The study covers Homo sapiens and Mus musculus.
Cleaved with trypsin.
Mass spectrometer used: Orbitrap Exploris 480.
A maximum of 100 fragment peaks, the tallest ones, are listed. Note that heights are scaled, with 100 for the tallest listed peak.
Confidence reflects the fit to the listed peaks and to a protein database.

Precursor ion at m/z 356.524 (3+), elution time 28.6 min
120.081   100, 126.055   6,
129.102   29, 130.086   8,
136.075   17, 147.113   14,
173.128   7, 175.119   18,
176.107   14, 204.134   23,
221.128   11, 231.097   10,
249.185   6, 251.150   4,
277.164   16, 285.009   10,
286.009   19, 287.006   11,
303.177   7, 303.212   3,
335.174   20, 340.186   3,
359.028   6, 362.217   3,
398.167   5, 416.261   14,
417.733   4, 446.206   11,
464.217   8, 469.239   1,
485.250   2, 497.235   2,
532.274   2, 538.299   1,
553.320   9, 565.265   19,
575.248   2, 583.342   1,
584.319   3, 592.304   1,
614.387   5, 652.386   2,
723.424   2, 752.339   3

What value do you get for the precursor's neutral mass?
Taking the proton mass 1.00728 off the m/z and then multiplying by 3 gives 1066.550 Da.

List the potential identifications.
QSEAVHLQR (0.99)

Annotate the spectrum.
175.119,y1
303.177,y2
416.261,y3
553.320,y4
277.164,y4^2
652.386,y5
723.424,y6
362.217,y6^2
417.733,y7-H2O^2
398.167,b4-H2O
497.235,b5-H2O

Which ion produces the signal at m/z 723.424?
m/z 723.424 is assigned as y6, that is, the last 6 residues (AVHLQR), charge 1+.